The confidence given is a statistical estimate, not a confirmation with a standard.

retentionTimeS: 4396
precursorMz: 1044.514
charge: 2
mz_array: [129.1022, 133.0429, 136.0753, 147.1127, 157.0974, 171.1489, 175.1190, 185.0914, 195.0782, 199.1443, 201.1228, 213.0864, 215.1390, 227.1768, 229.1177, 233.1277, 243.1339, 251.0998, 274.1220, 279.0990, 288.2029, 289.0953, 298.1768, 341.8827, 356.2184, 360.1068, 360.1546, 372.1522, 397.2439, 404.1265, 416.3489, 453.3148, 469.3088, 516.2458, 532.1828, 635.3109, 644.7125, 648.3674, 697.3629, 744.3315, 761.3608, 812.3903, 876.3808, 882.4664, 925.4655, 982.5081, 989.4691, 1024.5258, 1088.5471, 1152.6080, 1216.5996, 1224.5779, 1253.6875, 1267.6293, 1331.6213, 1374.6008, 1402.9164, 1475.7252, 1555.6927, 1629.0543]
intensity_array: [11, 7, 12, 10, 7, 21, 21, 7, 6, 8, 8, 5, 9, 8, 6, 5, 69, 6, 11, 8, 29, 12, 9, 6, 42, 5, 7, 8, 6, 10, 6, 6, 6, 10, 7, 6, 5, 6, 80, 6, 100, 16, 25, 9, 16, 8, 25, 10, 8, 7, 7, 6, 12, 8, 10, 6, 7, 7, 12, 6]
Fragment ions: C(cam) immonium (133.0429), y1 (175.1190), int(DP-CO) (185.0914), int(LD-CO) (201.1228), int(DP) (213.0864), a2 (215.1390), int(LL) (227.1768), int(LD) (229.1177), b2 (243.1339), int(LC(cam)) (274.1220), y2 (288.2029), int(C(cam)Q) (289.0953), b3 (356.2184), int(QDQ) (372.1522), int(C(cam)QD) (404.1265), int(ELLC(cam)) (516.2458), int(C(cam)QDQ) (532.1828), y6-CH4SO (697.3629), y6-NH3 (744.3315), y6 (761.3608), y7-CH4SO (812.3903), y7 (876.3808), y8 (989.4691), y9 (1088.5471), y10-CH4SO (1152.6080), y10 (1216.5996), y11-CH4SO (1267.6293), y11 (1331.6213)
Peptide matches:
* IELLC(cam)QDQVLDPNM(ox)DLR (0.99)
Chemical formula: C87H146N24O31S2
Calculated mass: 2087.0027 Da
Explained intensity: 68%
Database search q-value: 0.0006
Source protein: WD repeat-containing protein 48 (WDR48, Q8TAF3)
Observed mass: 2087.013 Da
Residues the ladder does not order: I1-E2, L4-Q6, P12-D15

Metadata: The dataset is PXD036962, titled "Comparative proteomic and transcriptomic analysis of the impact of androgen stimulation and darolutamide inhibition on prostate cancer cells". The material is from Homo sapiens. Recorded for this sample: strain: VCaP; material: prostate cancer cell line. The proteins had been digested by trypsin. Data were collected with HCD fragmentation on Q Exactive Plus.